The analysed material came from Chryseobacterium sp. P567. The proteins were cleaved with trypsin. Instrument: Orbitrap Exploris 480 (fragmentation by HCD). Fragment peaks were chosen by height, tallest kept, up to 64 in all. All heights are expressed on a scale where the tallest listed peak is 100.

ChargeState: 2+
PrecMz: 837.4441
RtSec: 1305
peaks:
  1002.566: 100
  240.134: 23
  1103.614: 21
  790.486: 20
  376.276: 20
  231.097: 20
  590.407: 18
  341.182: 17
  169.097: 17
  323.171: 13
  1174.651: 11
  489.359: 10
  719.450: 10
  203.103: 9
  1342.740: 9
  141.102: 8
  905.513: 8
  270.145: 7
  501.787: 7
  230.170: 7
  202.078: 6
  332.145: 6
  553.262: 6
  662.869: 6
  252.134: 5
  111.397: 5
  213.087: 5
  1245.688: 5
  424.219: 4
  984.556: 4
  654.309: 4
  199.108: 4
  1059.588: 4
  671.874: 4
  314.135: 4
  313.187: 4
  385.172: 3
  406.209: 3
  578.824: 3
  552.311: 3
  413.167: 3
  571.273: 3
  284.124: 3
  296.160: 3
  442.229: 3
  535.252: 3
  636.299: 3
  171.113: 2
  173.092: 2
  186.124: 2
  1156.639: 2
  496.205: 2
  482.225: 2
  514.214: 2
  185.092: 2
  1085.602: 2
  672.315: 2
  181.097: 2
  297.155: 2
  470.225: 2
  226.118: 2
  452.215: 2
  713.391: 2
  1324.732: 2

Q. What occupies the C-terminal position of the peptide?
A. That is lysine (K).

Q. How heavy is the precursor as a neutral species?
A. 1672.874 Da, where the mass equals 2 times (m/z − 1.00728).

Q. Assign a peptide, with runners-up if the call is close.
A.
1) TETPAATPDAETLK(+229.16) (prob. 99%)

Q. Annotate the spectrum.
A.
mz,ion
141.102,int PA-CO
169.097,int PA
171.113,int TP-CO
173.092,int AT
181.097,int TP-H2O
199.108,int TP
203.103,a2
213.087,b2-H2O
230.170,intact tag
231.097,b2
240.134,int PAA
252.134,int TPA-H2O
270.145,int TPA
284.124,int PDA
314.135,b3-H2O
332.145,b3
341.182,int TPAA
376.276,y1
385.172,int ATPD
413.167,int PDAE
482.225,b5-H2O
489.359,y2
501.787,y7 2+
514.214,int PDAET
552.311,y8 2+
553.262,b6-H2O
571.273,b6
578.824,y9-H2O 2+
590.407,y3
654.309,b7-H2O
662.869,y11-H2O 2+
671.874,y11 2+
672.315,b7
713.391,y12-H2O 2+
719.450,y4
790.486,y5
905.513,y6
984.556,y7-H2O
1002.566,y7
1085.602,y8-H2O
1103.614,y8
1156.639,y9-H2O
1174.651,y9
1245.688,y10
1324.732,y11-H2O
1342.740,y11

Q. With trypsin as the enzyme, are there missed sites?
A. Missed cleavages: none.